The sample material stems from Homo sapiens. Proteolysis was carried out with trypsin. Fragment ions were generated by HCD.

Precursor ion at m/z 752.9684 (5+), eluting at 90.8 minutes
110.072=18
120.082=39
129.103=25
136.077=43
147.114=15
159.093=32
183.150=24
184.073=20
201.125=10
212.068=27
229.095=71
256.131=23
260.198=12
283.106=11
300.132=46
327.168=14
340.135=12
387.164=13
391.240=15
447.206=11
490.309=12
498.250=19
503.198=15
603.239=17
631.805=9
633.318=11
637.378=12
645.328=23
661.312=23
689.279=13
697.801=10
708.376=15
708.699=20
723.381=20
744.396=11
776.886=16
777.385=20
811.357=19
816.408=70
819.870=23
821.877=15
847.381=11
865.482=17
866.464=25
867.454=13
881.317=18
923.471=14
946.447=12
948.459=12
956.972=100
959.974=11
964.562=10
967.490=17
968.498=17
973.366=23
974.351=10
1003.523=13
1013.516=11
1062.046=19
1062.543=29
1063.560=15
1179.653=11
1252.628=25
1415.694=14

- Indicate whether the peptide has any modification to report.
  No, there is none to report.

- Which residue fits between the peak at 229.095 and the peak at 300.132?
  The step is 71.037; alanine (A) has residue mass 71.037 and matches it.

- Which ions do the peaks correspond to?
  {"110.072": "immonium H", "120.082": "immonium F", "129.103": "y1-H2O", "136.077": "immonium Y", "147.114": "y1", "201.125": "int(LS)", "212.068": "b2-NH3", "229.095": "b2", "260.198": "y2", "283.106": "b3-NH3", "300.132": "b3", "387.164": "b4", "391.240": "y3", "490.309": "y4", "603.239": "b6", "637.378": "y5", "697.801": "b13-NH3²⁺", "776.886": "y13²⁺", "777.385": "y13²⁺ 13C", "811.357": "b15-NH3²⁺", "819.870": "b15²⁺", "948.459": "y17-NH3²⁺", "956.972": "y17²⁺", "967.490": "y8", "968.498": "y8 13C", "1013.516": "y18²⁺", "1062.046": "y19²⁺", "1062.543": "y19²⁺ 13C", "1252.628": "y11", "1415.694": "y12"}

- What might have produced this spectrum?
  NNASTDYDLSDKSINPLGGFVHYGEVTNDFVMLK
Reliability: confident, 99%
Alternative assignments: nothing close

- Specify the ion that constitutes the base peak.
  The peak at m/z 956.972 belongs to y17²⁺, i.e. the last 17 residues (GGFVHYGEVTNDFVMLK), charge 2+.